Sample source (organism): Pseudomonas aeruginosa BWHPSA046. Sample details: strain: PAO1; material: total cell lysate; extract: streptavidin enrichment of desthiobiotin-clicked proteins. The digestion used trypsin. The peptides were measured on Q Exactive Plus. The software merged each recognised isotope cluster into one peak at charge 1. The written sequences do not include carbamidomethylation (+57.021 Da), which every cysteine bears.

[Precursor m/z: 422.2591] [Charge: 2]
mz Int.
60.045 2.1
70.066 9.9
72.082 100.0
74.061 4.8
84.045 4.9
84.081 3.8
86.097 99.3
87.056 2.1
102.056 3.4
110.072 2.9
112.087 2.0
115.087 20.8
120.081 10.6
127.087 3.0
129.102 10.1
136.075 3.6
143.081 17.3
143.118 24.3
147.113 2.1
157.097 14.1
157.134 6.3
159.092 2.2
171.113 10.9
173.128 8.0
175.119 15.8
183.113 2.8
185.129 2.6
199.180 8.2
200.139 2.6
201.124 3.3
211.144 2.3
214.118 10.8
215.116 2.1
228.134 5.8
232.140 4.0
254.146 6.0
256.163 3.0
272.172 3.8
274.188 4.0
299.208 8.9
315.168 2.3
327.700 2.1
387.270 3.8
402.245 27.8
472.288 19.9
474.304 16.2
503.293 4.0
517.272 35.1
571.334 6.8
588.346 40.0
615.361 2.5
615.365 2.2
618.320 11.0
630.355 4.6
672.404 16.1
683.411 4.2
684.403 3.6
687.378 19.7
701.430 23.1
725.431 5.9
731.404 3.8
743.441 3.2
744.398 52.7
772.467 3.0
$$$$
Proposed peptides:
1. AALNSLVR - 0.90
Modifications: none
Elemental formula: C36H66N12O11
Calculated mass: 842.4974 Da
Error: +7.4 ppm
Explained intensity: 51%
Backbone bonds with an ion: 7 of 7
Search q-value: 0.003
Fragment assignments:
| m/z | ion |
|---|---|
| 60.045 | S immonium |
| 72.082 | V immonium |
| 86.097 | L/I immonium |
| 87.056 | N immonium |
| 112.087 | R-NH3 immonium |
| 115.087 | a2 |
| 143.081 | b2 |
| 157.134 | internal-AL-CO |
| 173.128 | internal-SL-CO |
| 175.119 | y1 |
| 183.113 | internal-SL-H2O |
| 185.129 | internal-AL |
| 200.139 | internal-LN-CO |
| 201.124 | internal-SL |
| 228.134 | internal-LN |
| 256.163 | b3 |
| 274.188 | y2 |
| 315.168 | internal-LNS |
| 387.270 | y3 |
| 474.304 | y4 |
| 588.346 | y5 |
| 684.403 | y6-NH3 |
| 701.430 | y6 |
| 772.467 | y7 |